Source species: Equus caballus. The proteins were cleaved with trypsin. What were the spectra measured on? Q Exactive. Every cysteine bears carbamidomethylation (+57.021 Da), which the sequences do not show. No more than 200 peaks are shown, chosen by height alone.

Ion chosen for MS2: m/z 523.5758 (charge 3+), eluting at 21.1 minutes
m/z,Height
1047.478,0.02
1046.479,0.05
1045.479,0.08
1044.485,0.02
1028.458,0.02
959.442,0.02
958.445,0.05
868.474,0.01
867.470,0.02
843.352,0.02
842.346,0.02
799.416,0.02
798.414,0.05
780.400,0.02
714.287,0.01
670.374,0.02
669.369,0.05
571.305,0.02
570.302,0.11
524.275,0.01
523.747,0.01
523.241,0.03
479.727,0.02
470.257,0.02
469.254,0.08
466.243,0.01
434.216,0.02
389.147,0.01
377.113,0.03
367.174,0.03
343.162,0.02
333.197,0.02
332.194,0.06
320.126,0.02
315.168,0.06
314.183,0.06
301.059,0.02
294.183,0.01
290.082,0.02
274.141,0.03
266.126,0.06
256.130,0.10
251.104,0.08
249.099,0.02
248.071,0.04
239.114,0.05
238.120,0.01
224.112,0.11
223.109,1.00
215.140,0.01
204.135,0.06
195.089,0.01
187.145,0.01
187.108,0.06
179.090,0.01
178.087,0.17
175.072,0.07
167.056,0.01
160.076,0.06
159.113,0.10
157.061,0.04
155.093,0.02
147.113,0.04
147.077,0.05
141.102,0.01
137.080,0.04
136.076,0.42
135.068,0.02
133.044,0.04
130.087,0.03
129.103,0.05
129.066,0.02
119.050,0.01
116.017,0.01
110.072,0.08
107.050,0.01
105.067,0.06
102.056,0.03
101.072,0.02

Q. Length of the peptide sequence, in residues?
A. Its length is 14 residues.

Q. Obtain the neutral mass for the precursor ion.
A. The neutral mass is 1567.706 Da, from (m/z − 1.00728) × 3.

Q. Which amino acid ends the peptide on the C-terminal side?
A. It is lysine (K).

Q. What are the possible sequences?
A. SYSSVSCQ[Deamidated]VTHQGK
Confidence in the match: 99%

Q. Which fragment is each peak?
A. a2 = 223.11, immonium Y = 136.08, y5 = 570.30, a2 isotope = 224.11, internal SSV-H2O = 256.13, y9 = 1045.48, immonium H = 110.07, b2 = 251.10, y4 = 469.25, internal SS = 175.07, y3 = 332.19, y3-NH3 = 315.17, y2-NH3 = 187.11, internal HQ = 266.13, y2 = 204.14, y3-H2O = 314.18, internal SS-CO = 147.08, y6 = 669.37, internal TH = 239.11, y1-H2O = 129.10, y7 = 798.41, y8 = 958.45, y9 isotope = 1046.48, immonium C(cam) = 133.04, internal SC = 248.07, y1 = 147.11, internal SS-H2O = 157.06, immonium Y isotope = 137.08, y1-NH3 = 130.09, internal THQ = 367.17, internal SCQ[Deamidated] = 377.11, internal SSV = 274.14, y5 isotope = 571.31, y7-H2O = 780.40, y8 isotope = 959.44, y6 isotope = 670.37, internal CQ[Deamidated] = 290.08, b3-H2O = 320.13, immonium Q = 101.07, y8++ = 479.73, y4 isotope = 470.26, y9 2nd isotope = 1047.48, y3 isotope = 333.20, y7 isotope = 799.42, y9-NH3 = 1028.46, internal VTHQ = 466.24